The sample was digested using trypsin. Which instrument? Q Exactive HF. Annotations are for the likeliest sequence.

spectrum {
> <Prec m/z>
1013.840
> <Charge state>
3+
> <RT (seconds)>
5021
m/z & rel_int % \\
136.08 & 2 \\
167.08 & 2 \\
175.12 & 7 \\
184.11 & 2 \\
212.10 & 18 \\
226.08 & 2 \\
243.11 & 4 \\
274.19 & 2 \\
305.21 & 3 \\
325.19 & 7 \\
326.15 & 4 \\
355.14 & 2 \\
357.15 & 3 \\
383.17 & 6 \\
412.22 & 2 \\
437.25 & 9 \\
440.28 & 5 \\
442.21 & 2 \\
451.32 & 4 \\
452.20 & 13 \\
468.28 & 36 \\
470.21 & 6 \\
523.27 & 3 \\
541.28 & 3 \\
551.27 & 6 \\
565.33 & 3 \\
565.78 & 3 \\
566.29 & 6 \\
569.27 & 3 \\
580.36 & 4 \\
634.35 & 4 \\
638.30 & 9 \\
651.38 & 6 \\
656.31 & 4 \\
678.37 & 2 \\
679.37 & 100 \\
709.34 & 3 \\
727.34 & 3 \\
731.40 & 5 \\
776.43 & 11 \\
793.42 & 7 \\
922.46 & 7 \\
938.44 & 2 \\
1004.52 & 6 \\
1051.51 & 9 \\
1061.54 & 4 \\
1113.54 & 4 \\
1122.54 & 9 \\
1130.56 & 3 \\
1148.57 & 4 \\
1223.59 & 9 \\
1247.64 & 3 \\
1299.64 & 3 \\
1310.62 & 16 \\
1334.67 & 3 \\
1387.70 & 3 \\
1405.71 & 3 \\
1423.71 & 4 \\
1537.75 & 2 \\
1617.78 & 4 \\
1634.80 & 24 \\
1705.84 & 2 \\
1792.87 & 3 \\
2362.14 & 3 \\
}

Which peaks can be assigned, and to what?
136.08: imm. Y
175.12: y1
184.11: internal-PN-CO
212.10: internal-PN
274.19: y2
305.21: intact tag
325.19: internal-PNL
326.15: internal-PPM
383.17: internal-PPMG
412.22: internal-PNLS
437.25: y3
440.28: a1
468.28: b1
470.21: internal-PPMGS
565.33: b2
566.29: y4
569.27: internal-PPMGSV
651.38: a3
679.37: b3
776.43: b4
793.42: y6
922.46: y7
1004.52: b6
1051.51: y8
1061.54: b7
1122.54: y9
1130.56: b8-H2O
1148.57: b8
1223.59: y10
1247.64: b9
1310.62: y11
1334.67: b10
1387.70: b11-H2O
1405.71: b11
1423.71: y12
1537.75: y13
1617.78: y14-NH3
1634.80: y14
1705.84: y15
1792.87: y16

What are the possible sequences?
{"(+304.21)-YPNPPMGSVSAPNLSTAEENLEYVR": "95%"}